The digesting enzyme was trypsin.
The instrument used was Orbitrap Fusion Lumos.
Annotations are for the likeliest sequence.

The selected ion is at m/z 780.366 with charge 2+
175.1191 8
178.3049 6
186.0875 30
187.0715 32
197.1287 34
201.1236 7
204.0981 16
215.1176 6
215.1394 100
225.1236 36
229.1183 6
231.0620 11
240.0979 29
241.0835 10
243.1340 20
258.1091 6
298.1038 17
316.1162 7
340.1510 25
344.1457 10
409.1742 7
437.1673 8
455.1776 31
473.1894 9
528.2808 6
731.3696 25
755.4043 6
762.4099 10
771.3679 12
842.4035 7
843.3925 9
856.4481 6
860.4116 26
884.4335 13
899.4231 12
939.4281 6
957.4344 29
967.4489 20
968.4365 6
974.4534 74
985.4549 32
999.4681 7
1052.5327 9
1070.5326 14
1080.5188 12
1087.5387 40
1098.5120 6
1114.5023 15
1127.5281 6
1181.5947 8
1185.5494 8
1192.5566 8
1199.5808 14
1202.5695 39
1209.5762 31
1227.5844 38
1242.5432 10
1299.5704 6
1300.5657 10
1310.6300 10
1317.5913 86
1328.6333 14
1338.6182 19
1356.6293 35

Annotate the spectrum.
y2 at 204.0981, y6 at 731.3696, y7 at 860.4116, y8 at 974.4534, y9 at 1087.5387, y10 at 1202.5695, y11 at 1317.5913, b2 at 243.1340, b4 at 473.1894, b8 at 985.4549, b10 at 1227.5844, b11 at 1356.6293, y2-H2O at 186.0875, y2-NH3 at 187.0715, y3-NH3 at 316.1162, y7-H2O at 842.4035, y7-NH3 at 843.3925, y8-NH3 at 957.4344, y10-NH3 at 1185.5494, y11-H2O at 1299.5704, y11-NH3 at 1300.5657, b2-H2O at 225.1236, b3-H2O at 340.1510, b4-H2O at 455.1776, b8-H2O at 967.4489, b8-NH3 at 968.4365, b10-H2O at 1209.5762, b11-H2O at 1338.6182, a2 at 215.1394, a11 at 1328.6333, int(LD-CO) at 201.1236, int(LD) at 229.1183, int(DD) at 231.0620, int(EQ-H2O) at 240.0979, int(EQ) at 258.1091, int(LDD) at 344.1457, int(ERLE) at 528.2808

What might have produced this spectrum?
ELDDLNERLEEQG, 99%